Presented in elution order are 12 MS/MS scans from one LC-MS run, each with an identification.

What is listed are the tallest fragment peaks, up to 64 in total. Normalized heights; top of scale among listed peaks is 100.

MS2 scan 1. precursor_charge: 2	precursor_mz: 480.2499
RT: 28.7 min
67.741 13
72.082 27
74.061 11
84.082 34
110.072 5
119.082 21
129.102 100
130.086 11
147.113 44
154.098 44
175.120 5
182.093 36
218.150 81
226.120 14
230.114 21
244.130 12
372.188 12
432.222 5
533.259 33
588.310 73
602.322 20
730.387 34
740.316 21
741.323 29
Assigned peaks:
175.120 → y1
432.222 → y4
602.322 → y6
730.387 → y7
230.114 → b2
74.061 → a1
72.082 → imm V
Likeliest peptide: TQQAVAADR
Match confidence: 0.98
Modifications: none; Calculated monoisotopic mass: 958.4832 Da; Precursor mass error: +2.1 ppm; Explained intensity: 18%; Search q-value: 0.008; Protein match: Chromosome partitioning protein ParA (PP_0693, Q88Q05); Residues whose order the peaks leave open: T1-Q2, A4-V5, A6-D8

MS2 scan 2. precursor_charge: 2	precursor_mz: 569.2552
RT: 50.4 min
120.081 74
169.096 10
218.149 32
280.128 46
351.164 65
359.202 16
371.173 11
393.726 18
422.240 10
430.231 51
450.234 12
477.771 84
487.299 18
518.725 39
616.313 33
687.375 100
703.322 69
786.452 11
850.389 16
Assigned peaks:
218.149 → y2
430.231 → y4
703.322 → y7
850.389 → y8
120.081 → imm F
Likeliest peptide: EGTFSGEPDAK
Match confidence: 0.90
Modifications: none; Calculated monoisotopic mass: 1136.4986 Da; Precursor mass error: -2.4 ppm; Explained intensity: 34%; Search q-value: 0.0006; Protein match: 3-mercaptopyruvate sulfurtransferase (sseA, Q88CR2); Residues whose order the peaks leave open: E1-T3, S5-E7, P8-D9, A10-K11

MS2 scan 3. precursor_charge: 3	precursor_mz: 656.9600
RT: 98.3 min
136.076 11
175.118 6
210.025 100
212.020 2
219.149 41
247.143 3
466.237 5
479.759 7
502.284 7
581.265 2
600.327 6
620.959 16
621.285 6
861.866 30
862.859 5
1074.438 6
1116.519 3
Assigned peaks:
175.118 → y1
466.237 → y4
581.265 → y5
1074.438 → y9
861.866 → y15²⁺
247.143 → b2
219.149 → a2
136.076 → imm Y
Likeliest peptide: FVGAYNDKDSYQDYAGR
Match confidence: 0.90
Modifications: none; Calculated monoisotopic mass: 1967.8650 Da; Precursor mass error: -3.4 ppm; Explained intensity: 41%; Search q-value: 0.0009; Protein match: Outer membrane ferripyoverdine receptor FpvA, TonB-dependent (fpvA, Q88F81); Residues whose order the peaks leave open: F1-V2, G3-K8, D9-Q12, Y14-G16

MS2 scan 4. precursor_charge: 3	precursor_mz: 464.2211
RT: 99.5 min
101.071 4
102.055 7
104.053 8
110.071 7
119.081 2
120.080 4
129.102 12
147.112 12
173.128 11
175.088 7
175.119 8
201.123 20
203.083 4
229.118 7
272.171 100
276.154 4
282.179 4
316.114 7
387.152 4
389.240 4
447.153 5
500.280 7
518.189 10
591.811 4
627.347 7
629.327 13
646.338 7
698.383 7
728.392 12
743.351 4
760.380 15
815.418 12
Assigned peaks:
147.112 → y1
276.154 → y2
389.240 → y3
646.338 → y5
760.380 → y6
203.083 → b2
447.153 → b4
518.189 → b5
129.102 → y1-H2O
743.351 → y6-NH3
175.088 → a2
316.114 → int(AED)
387.152 → int(AEDA)
101.071 → imm Q
102.055 → imm E
104.053 → imm M
Likeliest peptide: MAEDALNEQLEK
Match confidence: 0.99
Modifications: none; Calculated monoisotopic mass: 1389.6446 Da; Precursor mass error: -2.2 ppm; Explained intensity: 33%; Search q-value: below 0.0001; Protein match: DNA-directed RNA polymerase subunit beta (rpoB, Q88QP2); Residues whose order the peaks leave open: M1-A2, E3-D4, E8-Q9

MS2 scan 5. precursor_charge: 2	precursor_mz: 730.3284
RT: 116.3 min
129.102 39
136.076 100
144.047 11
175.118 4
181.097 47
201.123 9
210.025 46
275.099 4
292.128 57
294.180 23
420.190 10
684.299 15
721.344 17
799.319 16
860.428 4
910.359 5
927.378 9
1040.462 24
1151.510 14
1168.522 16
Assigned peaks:
294.180 → y2
684.299 → y6
799.319 → y7
927.378 → y8
1040.462 → y9
1168.522 → y10
292.128 → b2
420.190 → b3
129.102 → y1-H2O
910.359 → y8-NH3
1151.510 → y10-NH3
275.099 → b2-NH3
136.076 → imm Y
Likeliest peptide: YQQLQDGMSDFK
Match confidence: 0.99
Modifications: none; Calculated monoisotopic mass: 1458.6449 Da; Precursor mass error: -1.8 ppm; Explained intensity: 71%; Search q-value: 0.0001; Protein match: Uncharacterized protein (PP_1246, Q88NG3); Residues whose order the peaks leave open: Y1-Q2, G7-D10, F11-K12

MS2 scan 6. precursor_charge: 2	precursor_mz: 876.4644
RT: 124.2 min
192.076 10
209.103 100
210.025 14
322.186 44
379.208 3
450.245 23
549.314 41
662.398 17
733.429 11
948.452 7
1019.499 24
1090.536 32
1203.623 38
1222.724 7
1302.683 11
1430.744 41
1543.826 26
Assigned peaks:
948.452 → y9
1019.499 → y10
1090.536 → y11
1203.623 → y12
1302.683 → y13
1430.744 → y15
1543.826 → y16
209.103 → b2
322.186 → b3
379.208 → b4
450.245 → b5
549.314 → b6
662.398 → b7
733.429 → b8
Likeliest peptide: AHIGAVLAASDTLDQAAK
Match confidence: 0.90
Modifications: none; Calculated monoisotopic mass: 1750.9214 Da; Precursor mass error: -4.1 ppm; Explained intensity: 93%; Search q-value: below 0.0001; Protein match: Alginate biosynthesis transcriptional regulatory protein AlgB (algB, Q88RJ6); Residues whose order the peaks leave open: A1-H2, S10-K18

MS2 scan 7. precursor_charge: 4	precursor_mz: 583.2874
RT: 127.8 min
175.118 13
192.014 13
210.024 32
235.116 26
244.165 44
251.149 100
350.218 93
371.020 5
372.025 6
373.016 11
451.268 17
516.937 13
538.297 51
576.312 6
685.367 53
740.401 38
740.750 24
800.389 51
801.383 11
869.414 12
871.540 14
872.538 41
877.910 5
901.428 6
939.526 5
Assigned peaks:
175.118 → y1
451.268 → y3
538.297 → y4
685.367 → y5
800.389 → y6
901.428 → y7
877.910 → y15²⁺
251.149 → b2
350.218 → b3
576.312 → b5
869.414 → y15-NH3²⁺
Likeliest peptide: LHVPEPTGRPGC[Carbamidomethyl]QTDFSYLR
Match confidence: 0.90
Modifications: carbamidomethylation on C12; Calculated monoisotopic mass: 2329.1273 Da; Precursor mass error: -2.9 ppm; Explained intensity: 59%; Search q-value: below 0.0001; Residues whose order the peaks leave open: L1-H2, P4-E5, P6-Q13, Y18-L19

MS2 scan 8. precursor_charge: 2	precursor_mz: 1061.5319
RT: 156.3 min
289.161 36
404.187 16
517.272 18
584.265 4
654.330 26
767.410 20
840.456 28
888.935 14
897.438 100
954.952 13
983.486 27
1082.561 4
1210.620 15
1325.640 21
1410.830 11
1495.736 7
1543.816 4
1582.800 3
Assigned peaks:
289.161 → y3
404.187 → y4
517.272 → y5
654.330 → y6
767.410 → y7
983.486 → y9
1082.561 → y10
1210.620 → y11
1325.640 → y12
1495.736 → y14
897.438 → y17²⁺
954.952 → y18²⁺
888.935 → y17-NH3²⁺
584.265 → int(PNSGLD)
Likeliest peptide: VIDPNSGLDQVTDLHLDGGR with an M+1 precursor
Match confidence: 0.90
Modifications: none; Calculated monoisotopic mass: 2120.0498 Da; Explained intensity: 87%; Residues whose order the peaks leave open: V1-I2, P4-S6, G7-L8, T12-D13, G18-R20

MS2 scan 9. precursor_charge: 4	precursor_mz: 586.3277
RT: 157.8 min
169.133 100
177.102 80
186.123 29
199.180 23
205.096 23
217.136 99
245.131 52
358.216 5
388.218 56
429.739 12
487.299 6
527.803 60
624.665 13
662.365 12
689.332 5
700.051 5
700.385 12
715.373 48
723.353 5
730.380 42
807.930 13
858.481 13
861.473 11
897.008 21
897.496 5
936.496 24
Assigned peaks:
487.299 → y5
730.380 → y7
858.481 → y8
429.739 → y8²⁺
527.803 → y10²⁺
715.373 → y13²⁺
807.930 → y15²⁺
936.496 → y18²⁺
624.665 → y18³⁺
662.365 → y19³⁺
700.051 → y20³⁺
245.131 → b2
358.216 → b3
217.136 → a2
186.123 → int(GK)
700.385 → y20³⁺ M+1
Likeliest peptide: LMLLSGIGKPYDPVKNEGVVGR
Match confidence: 0.90
Modifications: none; Calculated monoisotopic mass: 2341.2828 Da; Precursor mass error: -0.5 ppm; Explained intensity: 57%; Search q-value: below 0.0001; Protein match: Gluconate 2-dehydrogenase flavoprotein subunit (PP_3383, Q88HH5); Residues whose order the peaks leave open: L1-M2, S5-I7, G8-K9, P10-D12, P13-V14, N16-E17, G18-R22

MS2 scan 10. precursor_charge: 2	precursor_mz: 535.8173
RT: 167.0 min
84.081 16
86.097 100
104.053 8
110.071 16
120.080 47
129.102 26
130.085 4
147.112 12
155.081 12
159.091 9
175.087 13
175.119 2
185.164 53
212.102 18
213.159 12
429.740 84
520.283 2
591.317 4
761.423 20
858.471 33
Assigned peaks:
147.112 → y1
520.283 → y4
591.317 → y5
761.423 → y7
858.471 → y8
429.740 → y8²⁺
213.159 → b2
129.102 → y1-H2O
130.085 → y1-NH3
185.164 → a2
155.081 → int(PG)
84.081 → imm K-NH3
86.097 → imm L/I
104.053 → imm M
Likeliest peptide: VIPGLALMEK
Match confidence: 0.99
Modifications: none; Calculated monoisotopic mass: 1069.6206 Da; Precursor mass error: -0.5 ppm; Explained intensity: 79%; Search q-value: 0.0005; Protein match: Uncharacterized protein (PP_1959, Q88LH3); Residues whose order the peaks leave open: V1-I2, G4-L5, L7-E9

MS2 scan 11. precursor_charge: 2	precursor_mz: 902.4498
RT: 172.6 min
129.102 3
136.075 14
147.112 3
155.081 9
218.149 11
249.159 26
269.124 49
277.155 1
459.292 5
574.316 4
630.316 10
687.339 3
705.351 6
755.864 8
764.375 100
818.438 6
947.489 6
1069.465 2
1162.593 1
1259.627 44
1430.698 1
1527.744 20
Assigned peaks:
147.112 → y1
218.149 → y2
459.292 → y4
574.316 → y5
705.351 → y6
818.438 → y7
947.489 → y8
1162.593 → y10
1259.627 → y11
630.316 → y11²⁺
687.339 → y12²⁺
1430.698 → y13
1527.744 → y14
764.375 → y14²⁺
277.155 → b2
129.102 → y1-H2O
755.864 → y14-NH3²⁺
249.159 → a2
155.081 → int(PG)
269.124 → int(PGN)
136.075 → imm Y
Likeliest peptide: YIPGNPSQELMDQIAK
Match confidence: 0.99
Modifications: none; Calculated monoisotopic mass: 1802.8873 Da; Precursor mass error: -1.2 ppm; Explained intensity: 100%; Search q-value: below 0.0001; Protein match: D-gluconate transporter (gntT, Q88HE3); Residues whose order the peaks leave open: Y1-I2, S7-Q8, Q13-I14

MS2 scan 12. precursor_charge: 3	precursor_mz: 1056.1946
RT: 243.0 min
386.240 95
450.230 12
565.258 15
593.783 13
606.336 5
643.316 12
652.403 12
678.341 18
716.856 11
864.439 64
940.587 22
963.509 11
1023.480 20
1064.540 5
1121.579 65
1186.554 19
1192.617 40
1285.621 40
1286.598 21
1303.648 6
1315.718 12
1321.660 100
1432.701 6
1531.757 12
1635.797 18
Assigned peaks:
450.230 → y4
565.258 → y5
678.341 → y6
864.439 → y8
963.509 → y9
1121.579 → y11
1192.617 → y12
1321.660 → y13
1635.797 → y16
606.336 → b7
1023.480 → b12
1186.554 → b13
593.783 → b13²⁺
1285.621 → b14
643.316 → b14²⁺
1432.701 → b15
716.856 → b15²⁺
1531.757 → b16
1303.648 → y13-H2O
Likeliest peptide: GAHGVAISSDGAYVFVSNIEAGTVSVIDTSSR
Match confidence: 0.90
Modifications: none; Calculated monoisotopic mass: 3165.5578 Da; Precursor mass error: +1.3 ppm; Explained intensity: 74%; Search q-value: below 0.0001; Protein match: Beta-propeller fold lactonase family protein (PP_5392, Q88BZ1); Residues whose order the peaks leave open: G1-I7, S8-A12, S17-I19, G22-T23, S25-V26, T29-R32

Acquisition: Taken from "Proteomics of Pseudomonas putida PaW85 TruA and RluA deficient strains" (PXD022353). Biological source: Pseudomonas putida KT2440. Sample conditions: strain: PaW85 (KT2440 isogenic); material: whole cells; genotype: rluA deletion; medium: M9 glucose + casamino acids; time: mid-log phase. Enzymatic digestion was performed using trypsin. Instrument of acquisition: LTQ Orbitrap XL.